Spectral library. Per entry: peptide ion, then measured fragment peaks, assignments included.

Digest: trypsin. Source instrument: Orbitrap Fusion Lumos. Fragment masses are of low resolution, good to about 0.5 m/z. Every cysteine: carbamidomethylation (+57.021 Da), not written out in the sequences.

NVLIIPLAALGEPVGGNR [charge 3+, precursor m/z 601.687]
780.10 = 999
217.21 = 859
599.35 = 427 y6
785.38 = 373 y8
811.57 = 265
712.55 = 263
663.01 = 260
498.43 = 250
186.23 = 245 a2
736.57 = 241
836.62 = 231
958.63 = 219
172.18 = 216
245.24 = 182
300.24 = 140 y6^2+
104.20 = 140
214.20 = 135 b2
548.51 = 132
327.28 = 131 b3
770.88 = 131
440.35 = 125 b4
175.18 = 111 y1
403.24 = 104 y4
353.30 = 89
183.26 = 87
227.24 = 83
187.19 = 83
120.16 = 80
748.38 = 79
169.19 = 75
466.30 = 74
573.36 = 74
827.56 = 73
282.22 = 71
553.42 = 70 b5
611.49 = 70
211.23 = 69
898.48 = 67 y9
207.27 = 66
417.74 = 65
110.14 = 64
942.55 = 63
502.37 = 63 y5
514.26 = 61
728.43 = 60 y7
969.52 = 60 y10
625.81 = 60
905.62 = 59 b9
180.17 = 56
583.35 = 56
812.50 = 54
199.28 = 54
847.38 = 53
843.50 = 50
325.57 = 50
261.19 = 49
197.19 = 49 b2-17
786.38 = 49 y8 isotope
579.32 = 48
249.70 = 46
314.23 = 46
332.22 = 46
367.21 = 42
235.27 = 42
720.49 = 42
763.51 = 41 b7
634.37 = 41
959.66 = 41
582.31 = 40 y6-17
272.24 = 40 y2-17
143.28 = 39
486.33 = 39
713.58 = 39
771.62 = 38
201.24 = 38
1095.67 = 38
173.14 = 38
652.44 = 37
749.39 = 37
1040.57 = 37 y11
834.58 = 37 b8
136.26 = 36
441.30 = 35 b4 isotope
218.20 = 35
431.27 = 34
481.41 = 34
228.20 = 34
692.52 = 34
285.22 = 34
539.34 = 33
185.25 = 33
171.21 = 33
512.30 = 33
714.42 = 32
584.33 = 32
650.41 = 32 b6
438.32 = 32
1250.68 = 31 y13
569.94 = 31
992.58 = 31
Reliability: 99%

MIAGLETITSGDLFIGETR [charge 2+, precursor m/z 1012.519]
1195.54 = 999 y11
171.14 = 850
740.42 = 834
270.21 = 802
1007.51 = 747 y9
835.39 = 689 y7
462.19 = 655 y4
615.38 = 577 b6
136.14 = 576
276.23 = 568 y2
458.43 = 557
217.21 = 555 a2
120.15 = 530 immonium F
1094.65 = 528 y10
185.19 = 526
183.25 = 519
187.18 = 510
841.35 = 469
544.25 = 468
1048.03 = 466
383.27 = 460
401.19 = 459
175.15 = 457 y1
722.39 = 442 y6
343.33 = 437
245.22 = 433 b2
741.46 = 431
1083.67 = 428
325.27 = 424
991.56 = 421
225.13 = 420
514.40 = 410
412.34 = 407
313.16 = 406
374.29 = 387
575.29 = 385 y5
271.33 = 376
629.19 = 373
641.36 = 372
244.14 = 362
341.29 = 362
384.22 = 362
298.20 = 361 b3-18
211.14 = 360
950.46 = 358 y8
496.33 = 358
242.07 = 351
826.60 = 350 y15^2+
1003.63 = 350 prec-18^2+
371.21 = 349
571.26 = 349
215.21 = 348
312.29 = 347
809.61 = 346
484.31 = 346
288.14 = 346 a3
630.15 = 344
646.33 = 340
440.16 = 334
355.20 = 331 b4-18
342.18 = 329
1055.60 = 329
1006.66 = 326
345.26 = 325
129.13 = 323
457.30 = 322
672.27 = 322
486.38 = 320 b5
316.25 = 320 b3
426.29 = 319
685.46 = 318
1073.57 = 318
603.26 = 314
697.32 = 312
1173.59 = 311
228.20 = 309
792.38 = 308
688.46 = 306
733.51 = 302
527.28 = 300
1000.58 = 300
289.22 = 300
385.27 = 299
1183.60 = 298
698.36 = 298
516.24 = 297
585.35 = 297
243.20 = 296
226.15 = 296
557.41 = 294 y5-18
340.24 = 294
810.91 = 293
654.47 = 291
356.24 = 290
690.77 = 289
829.53 = 289 b8
326.36 = 289
700.34 = 288
314.21 = 288
425.30 = 287
Reliability: 99%

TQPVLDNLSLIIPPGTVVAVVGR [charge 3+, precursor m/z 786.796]
526.38 = 999 y11^2+
1051.60 = 970 y11
230.18 = 229 b2
954.54 = 197 y10
235.11 = 172
348.16 = 139
532.30 = 128
477.92 = 121 y10^2+
965.54 = 111 b19^2+
475.87 = 105
950.51 = 102 b9-18
1052.60 = 102 y11 isotope
852.49 = 98
1164.69 = 87 y12
1126.63 = 87
1063.58 = 86 b10-18
136.09 = 83
808.49 = 77
1125.51 = 77
1068.65 = 74
119.15 = 72
834.45 = 70
600.38 = 68 y6
652.36 = 67
120.19 = 63
425.25 = 63
207.18 = 62
721.43 = 61
1081.51 = 59 b10
195.10 = 58
857.50 = 53 y9
201.20 = 53
501.31 = 53 y5
739.45 = 52 y15^2+
426.38 = 49
962.48 = 48
185.19 = 47
968.57 = 47 b9
624.35 = 46
769.46 = 46
175.16 = 45 y1
517.43 = 45
848.44 = 43
751.34 = 43
539.38 = 43 b5
355.23 = 43
541.47 = 42
147.14 = 42
768.44 = 42 b7
963.46 = 41
213.24 = 40
865.43 = 39
777.49 = 39
349.17 = 39
1078.61 = 39
737.43 = 38
622.41 = 38
528.10 = 37
591.30 = 37
709.40 = 37
835.44 = 37
1065.68 = 36
509.33 = 36
173.14 = 35
722.40 = 35
187.16 = 35
525.46 = 35
129.19 = 35
199.21 = 34
454.32 = 34
881.48 = 34 b8
347.29 = 34
453.30 = 33
485.38 = 33
864.46 = 33 b8-17
978.53 = 33
535.01 = 32
300.16 = 32
948.57 = 32
1181.66 = 31
704.34 = 31
314.20 = 31 y3-17
699.48 = 30 y7
654.44 = 30
197.26 = 30
550.54 = 30
353.24 = 30
752.33 = 29
543.33 = 29
1064.66 = 29 b10-18 isotope
215.23 = 29
430.29 = 29 y4
1033.54 = 29
233.18 = 29
440.30 = 28
312.27 = 28
441.23 = 28
427.27 = 28
428.30 = 28
955.51 = 27 y10 isotope
Reliability: 99%

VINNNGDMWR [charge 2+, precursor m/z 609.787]
185.23 = 999 a2
1006.46 = 792 y8
663.39 = 418
778.43 = 344 y6
213.19 = 330 b2
892.39 = 264 y7
157.11 = 138 y1-18
989.51 = 138 y8-17
361.26 = 114 y2
175.18 = 97 y1
327.16 = 89 b3
905.47 = 80
606.31 = 79
1007.41 = 75 y8 isotope
492.34 = 65 y3
875.38 = 62 y7-17
1119.55 = 57 y9
495.14 = 56
893.16 = 54
184.28 = 52
732.29 = 52
1017.42 = 52
486.54 = 50
212.19 = 50
988.66 = 49
1034.50 = 49
664.41 = 47
745.62 = 47
228.25 = 43
885.34 = 43
446.70 = 39 y7^2+
344.20 = 39 y2-17
457.12 = 37
733.25 = 34
469.02 = 33
201.17 = 33
466.18 = 32
779.30 = 32 y6 isotope
760.52 = 31
972.43 = 29
1016.43 = 29
1130.55 = 29
1102.56 = 28 y9-17
282.26 = 28
229.17 = 28
401.30 = 28
891.60 = 26
902.35 = 24
743.56 = 23
646.18 = 23
314.27 = 23
195.11 = 22 b2-18
949.52 = 22
761.36 = 21
498.27 = 21
418.27 = 20
169.03 = 20
534.51 = 20
354.97 = 20
343.49 = 20
533.40 = 20
265.20 = 20
971.60 = 19
453.29 = 19
515.38 = 19
532.47 = 19
552.29 = 18
211.22 = 18
955.38 = 18
475.55 = 17
961.66 = 17
159.14 = 17
689.46 = 17
541.13 = 17
601.43 = 16
342.29 = 16
577.39 = 16
481.20 = 16
560.19 = 16
141.19 = 16
612.21 = 16
551.50 = 15
990.36 = 15 y8-17 isotope
944.41 = 15
310.23 = 15
133.19 = 15
907.40 = 15
424.25 = 15
129.18 = 14
482.89 = 14
214.11 = 14
847.81 = 14
296.15 = 14
269.16 = 14
170.09 = 13
478.34 = 13
592.51 = 13
218.09 = 13
200.09 = 13
384.10 = 13
Reliability: 99%

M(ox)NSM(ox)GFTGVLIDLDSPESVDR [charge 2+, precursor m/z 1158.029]
789.44 = 999 y7
1132.63 = 657 y10
175.21 = 628 y1
702.26 = 500 y6
1358.77 = 438 y12
1017.52 = 427 y9
262.13 = 405 b2
904.48 = 309 y8
476.22 = 306 y4
349.11 = 281 b3
553.29 = 250 b5
389.24 = 234 y3
456.38 = 220
575.33 = 208
618.85 = 205
1245.68 = 202 y11
496.16 = 196 b4
1016.11 = 191
581.38 = 189
357.28 = 187
244.19 = 178 b2-18
957.46 = 175 b9
482.37 = 171
213.09 = 167
672.44 = 165
468.24 = 165 a4
522.26 = 162
1615.81 = 162 y15
485.23 = 159
136.20 = 158
440.32 = 158
528.15 = 158
719.34 = 157
536.25 = 155 b5-17
914.66 = 155
359.14 = 152
243.26 = 150
185.22 = 150
544.15 = 149
423.41 = 149
399.26 = 149
922.51 = 148
285.18 = 147
567.21 = 146
513.76 = 145
129.13 = 144
518.35 = 143
1052.55 = 143 b10-18
1094.11 = 143
1073.99 = 141
636.34 = 139
660.72 = 139
290.20 = 138 y2
328.19 = 138
372.15 = 138
570.33 = 135
572.29 = 134
1133.45 = 134 y10 isotope
428.25 = 133
235.23 = 129
655.41 = 128
1114.40 = 126
641.24 = 125
387.22 = 125
573.32 = 125
700.36 = 124 b6
596.16 = 123
941.51 = 123
331.17 = 123 b3-18
862.69 = 121
651.22 = 121
312.17 = 120
506.34 = 120
370.17 = 119
554.28 = 119 b5 isotope
674.35 = 119
373.26 = 118
552.59 = 118
678.49 = 117
1008.73 = 117
768.26 = 116
110.12 = 116
740.38 = 116
444.25 = 115
375.62 = 115
727.56 = 115
383.38 = 113
624.20 = 113
649.34 = 111
1095.28 = 111
523.42 = 111
424.28 = 111
334.25 = 111
448.63 = 111
675.41 = 109
299.36 = 109
748.53 = 108
173.14 = 108
732.44 = 107
790.43 = 107 y7 isotope
Reliability: 99%